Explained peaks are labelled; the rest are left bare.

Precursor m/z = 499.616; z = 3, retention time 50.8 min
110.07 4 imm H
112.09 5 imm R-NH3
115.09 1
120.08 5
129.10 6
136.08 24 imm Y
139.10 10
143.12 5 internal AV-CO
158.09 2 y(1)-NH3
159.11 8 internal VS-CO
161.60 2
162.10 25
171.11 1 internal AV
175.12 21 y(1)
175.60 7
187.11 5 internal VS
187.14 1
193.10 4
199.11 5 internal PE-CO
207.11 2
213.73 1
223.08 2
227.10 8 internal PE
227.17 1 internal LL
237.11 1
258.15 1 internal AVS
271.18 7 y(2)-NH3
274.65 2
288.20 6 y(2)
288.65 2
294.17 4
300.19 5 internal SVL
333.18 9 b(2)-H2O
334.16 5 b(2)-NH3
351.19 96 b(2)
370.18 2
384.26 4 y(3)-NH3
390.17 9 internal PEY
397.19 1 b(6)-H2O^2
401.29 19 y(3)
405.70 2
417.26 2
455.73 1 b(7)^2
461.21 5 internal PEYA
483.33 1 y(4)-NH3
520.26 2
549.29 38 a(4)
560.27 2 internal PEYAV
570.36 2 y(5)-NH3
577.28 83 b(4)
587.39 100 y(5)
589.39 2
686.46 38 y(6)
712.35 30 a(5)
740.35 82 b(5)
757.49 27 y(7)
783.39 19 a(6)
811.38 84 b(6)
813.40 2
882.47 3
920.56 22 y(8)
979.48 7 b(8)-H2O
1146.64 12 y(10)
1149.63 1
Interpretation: (cam)-RHPEYAVSVLLR
Probability: 0.70
Could also be: RH(cam)PEYAVSVLLR, 0.05
Precursor neutral mass: 1495.826 Da

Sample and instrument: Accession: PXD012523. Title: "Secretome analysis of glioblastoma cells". Sample from Homo sapiens. Sample conditions: strain: LN308 glioblastoma cell line; material: conditioned medium (secretome); medium: serum-free DMEM; extract: ethanol-precipitated proteins, tryptic digest. Digestion of the proteins employed trypsin. Acquisition was done on Q Exactive.